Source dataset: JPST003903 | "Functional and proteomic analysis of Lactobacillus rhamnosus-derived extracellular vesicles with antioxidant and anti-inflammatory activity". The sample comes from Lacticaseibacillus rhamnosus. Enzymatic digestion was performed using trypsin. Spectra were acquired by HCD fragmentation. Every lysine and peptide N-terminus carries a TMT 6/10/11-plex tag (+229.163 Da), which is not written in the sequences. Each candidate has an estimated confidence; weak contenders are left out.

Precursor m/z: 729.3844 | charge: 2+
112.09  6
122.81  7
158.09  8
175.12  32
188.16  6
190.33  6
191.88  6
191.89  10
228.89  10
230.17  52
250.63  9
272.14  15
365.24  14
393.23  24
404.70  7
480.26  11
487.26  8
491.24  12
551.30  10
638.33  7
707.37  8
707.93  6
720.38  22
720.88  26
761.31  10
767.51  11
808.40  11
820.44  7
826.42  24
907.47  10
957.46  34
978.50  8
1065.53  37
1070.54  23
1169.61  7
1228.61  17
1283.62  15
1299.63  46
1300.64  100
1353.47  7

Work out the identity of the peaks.
m/z 175.12: y1
m/z 820.44: y7
m/z 907.47: y8
m/z 978.50: y9
m/z 1065.53: y10
m/z 393.23: b1
m/z 480.26: b2
m/z 551.30: b3
m/z 638.33: b4
m/z 826.42: b6
m/z 957.46: b7
m/z 1070.54: b8
m/z 1169.61: b9
m/z 158.09: y1-NH3
m/z 272.14: y2-NH3
m/z 808.40: b6-H2O
m/z 365.24: a1
m/z 720.38: precursor-H2O^2
m/z 720.88: precursor-NH3^2
m/z 112.09: Imm-R-NH3
m/z 230.17: whole tag

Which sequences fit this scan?
YSASTSMLVNR - confident

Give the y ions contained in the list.
y1, y7, y8, y9 and y10.